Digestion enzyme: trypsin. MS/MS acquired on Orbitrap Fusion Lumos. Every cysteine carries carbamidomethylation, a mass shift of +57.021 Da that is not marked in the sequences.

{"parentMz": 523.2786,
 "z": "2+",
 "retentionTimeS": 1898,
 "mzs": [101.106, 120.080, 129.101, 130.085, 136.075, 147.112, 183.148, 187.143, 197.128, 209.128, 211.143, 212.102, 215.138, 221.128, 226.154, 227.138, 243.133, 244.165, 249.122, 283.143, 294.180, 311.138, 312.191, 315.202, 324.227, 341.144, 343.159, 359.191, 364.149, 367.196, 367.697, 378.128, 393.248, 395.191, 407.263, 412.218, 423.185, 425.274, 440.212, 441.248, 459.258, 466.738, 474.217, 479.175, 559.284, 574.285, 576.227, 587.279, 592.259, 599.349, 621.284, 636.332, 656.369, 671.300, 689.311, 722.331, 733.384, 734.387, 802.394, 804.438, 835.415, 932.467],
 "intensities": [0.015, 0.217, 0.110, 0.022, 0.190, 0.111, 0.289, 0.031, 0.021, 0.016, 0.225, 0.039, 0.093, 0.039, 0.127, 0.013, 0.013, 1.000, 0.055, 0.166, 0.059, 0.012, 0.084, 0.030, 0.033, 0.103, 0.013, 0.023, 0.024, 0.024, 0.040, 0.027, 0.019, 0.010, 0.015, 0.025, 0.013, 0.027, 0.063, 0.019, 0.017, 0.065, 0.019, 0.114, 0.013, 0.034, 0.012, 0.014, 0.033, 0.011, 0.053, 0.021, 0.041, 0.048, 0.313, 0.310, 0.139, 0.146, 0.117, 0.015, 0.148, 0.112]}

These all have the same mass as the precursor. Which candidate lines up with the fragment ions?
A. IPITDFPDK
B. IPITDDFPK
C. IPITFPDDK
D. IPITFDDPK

Select D (IPITFDDPK).

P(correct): 99%
Fragment ions: 147.112 [y1]; 244.165 [y2]; 359.191 [y3]; 474.217 [y4]; 621.284 [y5]; 722.331 [y6]; 835.415 [y7]; 932.467 [y8]; 466.738 [y8^2]; 211.143 [b2]; 324.227 [b3]; 425.274 [b4]; 802.394 [b7]; 129.101 [y1-18]; 130.085 [y1-17]; 226.154 [y2-18]; 227.138 [y2-17]; 407.263 [b4-18]; 183.148 [a2]; 187.143 [internal IT-28]; 197.128 [internal IT-18]; 215.138 [internal IT]; 221.128 [internal TF-28]; 249.122 [internal TF]; 294.180 [internal PIT-18]; 312.191 [internal PIT]; 364.149 [internal TFD]; 378.128 [internal FDD]; 459.258 [internal PITF]; 479.175 [internal TFDD]; 574.285 [internal PITFD]; 689.311 [internal PITFDD]; 101.106 [Imm-K]; 120.080 [Imm-F]